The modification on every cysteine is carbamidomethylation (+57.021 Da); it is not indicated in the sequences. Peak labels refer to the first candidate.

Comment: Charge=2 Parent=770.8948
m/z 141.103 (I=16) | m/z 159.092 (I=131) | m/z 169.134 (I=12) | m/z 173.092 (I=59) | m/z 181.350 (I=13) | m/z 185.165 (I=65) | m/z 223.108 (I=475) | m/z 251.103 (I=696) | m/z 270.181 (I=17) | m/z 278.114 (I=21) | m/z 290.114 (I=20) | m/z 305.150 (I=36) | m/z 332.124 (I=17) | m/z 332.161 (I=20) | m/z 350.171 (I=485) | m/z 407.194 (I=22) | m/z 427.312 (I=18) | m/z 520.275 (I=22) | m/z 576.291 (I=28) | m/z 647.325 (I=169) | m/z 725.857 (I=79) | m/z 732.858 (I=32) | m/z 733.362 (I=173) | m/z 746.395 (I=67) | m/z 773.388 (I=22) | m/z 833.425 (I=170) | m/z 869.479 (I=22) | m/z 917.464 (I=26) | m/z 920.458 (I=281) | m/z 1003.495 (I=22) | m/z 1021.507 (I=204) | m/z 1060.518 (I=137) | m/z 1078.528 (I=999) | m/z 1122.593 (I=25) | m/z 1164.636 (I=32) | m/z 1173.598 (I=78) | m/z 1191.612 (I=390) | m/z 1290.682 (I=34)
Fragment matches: 159.092 is Imm-W, 223.108 is a2+, 251.103 is b2+, 270.181 is internal VIG, 332.161 is b3-H2O+, 350.171 is b3+, 520.275 is b5+, 576.291 is y5+, 647.325 is y6+, 746.395 is y7+, 833.425 is y8+, 920.458 is y9+, 1003.495 is y10-H2O+, 1021.507 is y10+, 1060.518 is y11-H2O+, 1078.528 is y11+, 1173.598 is y12-H2O+, 1191.612 is y12+, 1290.682 is y13+
ID: SYVIGTSSVARAWSG - 0.99
PTMs: none | Monoisotopic mass: 1539.7682 Da | Error: +4.5 ppm | Matched intensity: 86% | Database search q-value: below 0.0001 | Protein's organism: Mus musculus | Order not shown by the fragments: S1-Y2, R11-G15

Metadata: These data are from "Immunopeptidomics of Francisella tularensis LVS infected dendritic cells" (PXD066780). Protease digestion: not performed. The instrument in this experiment was Q Exactive.